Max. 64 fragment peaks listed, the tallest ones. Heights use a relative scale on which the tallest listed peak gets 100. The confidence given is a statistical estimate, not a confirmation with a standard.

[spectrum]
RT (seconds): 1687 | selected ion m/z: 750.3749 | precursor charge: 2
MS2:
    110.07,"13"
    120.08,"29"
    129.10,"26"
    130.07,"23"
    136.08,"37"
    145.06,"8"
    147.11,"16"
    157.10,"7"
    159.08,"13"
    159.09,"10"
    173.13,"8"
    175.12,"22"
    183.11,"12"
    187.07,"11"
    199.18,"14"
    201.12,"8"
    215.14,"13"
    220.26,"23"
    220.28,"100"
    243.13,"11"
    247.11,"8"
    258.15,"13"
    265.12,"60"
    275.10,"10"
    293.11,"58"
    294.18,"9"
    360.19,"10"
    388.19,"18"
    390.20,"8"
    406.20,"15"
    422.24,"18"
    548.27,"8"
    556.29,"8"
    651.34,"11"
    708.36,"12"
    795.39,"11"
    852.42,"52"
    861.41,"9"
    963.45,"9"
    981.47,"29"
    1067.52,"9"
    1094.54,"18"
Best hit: EYLLEGSGTQGAFK
Estimated probability: 99%
Molecular formula: C67H102N16O23; Calculated monoisotopic mass: 1498.7304 Da; Precursor mass error: +3.2 ppm; Backbone bonds with an ion: 10 of 13; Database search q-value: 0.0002; Organism: Toxoplasma gondii; Order not shown by the fragments: E1-Y2, T9-Q10, G11-A12
Assigned peaks: 265.12 a2, 293.11 b2, 852.42 y9, 136.08 immonium Y, 120.08 immonium F, 981.47 y10, 129.10 y1-H2O, 1094.54 y11, 422.24 y4, 388.19 b3-H2O, 147.11 y1, 406.20 b3, 159.08 GT internal, 215.14 LE-CO internal, 708.36 y7, 187.07 EG internal, 795.39 y8, 651.34 y6, 243.13 LE internal, 275.10 b2-H2O, 963.45 y10-H2O, 294.18 y2

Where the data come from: The sample originates from Toxoplasma gondii RH. Experimental condition: strain: RH TIR1; material: tachyzoites grown in human foreskin fibroblasts; genotype: parental (RHTIR1); treatment: no auxin (IAA); time: 48 h post-infection; extract: anti-HA immunoprecipitate. Cleavage enzyme: trypsin. Instrument: Q Exactive HF (fragmentation by HCD).